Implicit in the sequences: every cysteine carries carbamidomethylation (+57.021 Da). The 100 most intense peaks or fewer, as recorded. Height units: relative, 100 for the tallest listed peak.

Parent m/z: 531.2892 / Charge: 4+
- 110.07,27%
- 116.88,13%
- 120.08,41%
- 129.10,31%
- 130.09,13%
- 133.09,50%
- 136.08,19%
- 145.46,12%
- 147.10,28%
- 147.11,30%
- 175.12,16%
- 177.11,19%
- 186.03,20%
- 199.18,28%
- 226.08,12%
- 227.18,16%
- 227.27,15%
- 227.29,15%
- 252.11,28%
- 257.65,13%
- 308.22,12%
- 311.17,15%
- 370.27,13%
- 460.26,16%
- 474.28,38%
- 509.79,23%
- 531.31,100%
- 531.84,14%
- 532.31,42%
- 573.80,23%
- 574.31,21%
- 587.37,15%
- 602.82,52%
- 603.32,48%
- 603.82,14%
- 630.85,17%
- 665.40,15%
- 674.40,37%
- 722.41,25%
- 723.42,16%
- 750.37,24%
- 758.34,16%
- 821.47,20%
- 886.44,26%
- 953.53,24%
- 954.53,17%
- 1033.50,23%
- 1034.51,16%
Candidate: HNPARPVFVEGPFSLWLR, 99%
Chemical formula: C101H148N28O23
Calculated mass: 2121.1272 Da
Mass error: +0.2 ppm
Protein: Evolutionarily conserved signaling intermediate in Toll pathway, mitochondrial (ECSIT, Q9BQ95)
Organism: Homo sapiens
Assigned peaks: y1 +R = 175.12; y3 +WL = 474.28; y4 +L = 587.37; y5 +S = 674.40; y6 +F = 821.47; b2 +HN = 252.11; b8++ = 460.26; b9++ +V = 509.79; b10++ +E = 574.31; b11++ +G = 602.82; imm H = 110.07; imm F = 120.08; b11++ M+1 = 603.32; b11++ M+2 = 603.82

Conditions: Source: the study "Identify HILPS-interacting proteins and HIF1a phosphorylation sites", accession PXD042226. Biological source: Homo sapiens. Conditions of this sample: material: RNA pull-down eluate; treatment: bait: biotinylated sense HILPS RNA. Digestion enzyme: trypsin. The instrument in this experiment was Q Exactive; ions were fragmented by HCD.